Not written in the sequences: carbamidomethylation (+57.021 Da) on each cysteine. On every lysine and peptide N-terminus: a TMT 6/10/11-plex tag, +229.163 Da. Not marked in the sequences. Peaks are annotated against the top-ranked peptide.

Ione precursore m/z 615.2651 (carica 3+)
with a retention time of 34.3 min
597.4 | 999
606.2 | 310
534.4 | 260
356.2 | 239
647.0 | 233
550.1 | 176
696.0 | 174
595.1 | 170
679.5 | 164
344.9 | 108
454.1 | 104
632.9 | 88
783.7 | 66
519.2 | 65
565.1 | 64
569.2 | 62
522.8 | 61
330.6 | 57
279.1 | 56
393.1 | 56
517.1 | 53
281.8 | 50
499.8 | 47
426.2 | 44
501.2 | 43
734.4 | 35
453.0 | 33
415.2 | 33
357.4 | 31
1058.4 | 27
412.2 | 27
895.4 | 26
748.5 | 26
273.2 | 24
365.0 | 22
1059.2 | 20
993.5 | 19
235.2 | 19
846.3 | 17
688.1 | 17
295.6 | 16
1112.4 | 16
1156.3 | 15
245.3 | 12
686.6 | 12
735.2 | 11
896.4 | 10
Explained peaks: b7-H3PO4++ 534.4, b2-H3PO4 356.2, y10-H3PO4++ or y9++ 647.0, y10++ 696.0, y5 679.5, b4++ 344.9, b2 454.1, y4-NH3 565.1, y2 279.1, b6++ 499.8, b10-H3PO4++ 734.4, y8-H3PO4 1058.4, y7-H3PO4 895.4, y8-H3PO4 13C 1059.2, y6 846.3, y7-H3PO4 13C 896.4
Best candidate: GS[Phospho]PHYFS[Phospho]PFRPY (secure, 99%)
Theoretical neutral mass: 1842.7735 Da | Error: -0.0 ppm | Bond coverage: 5 of 11 | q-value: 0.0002 | Organism: Homo sapiens | Residues the ladder does not order: G1-S2, P3-H4, Y5-F6, P8-R10, P11-Y12

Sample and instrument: The sample was taken from Homo sapiens. Recorded for this sample: strain: ALL-5 primary acute lymphoblastic leukemia cells; material: cells (G1 phase, elutriated); health: acute lymphoblastic leukemia; medium: Iscove's Modified Dulbecco's Medium with supplements; extract: phosphopeptide enriched (TiO2 and Fe-NTA). The peptides come from proteins digested with trypsin. Mass spectrometer: Orbitrap Fusion Lumos. Fragment tolerance: 0.5 m/z.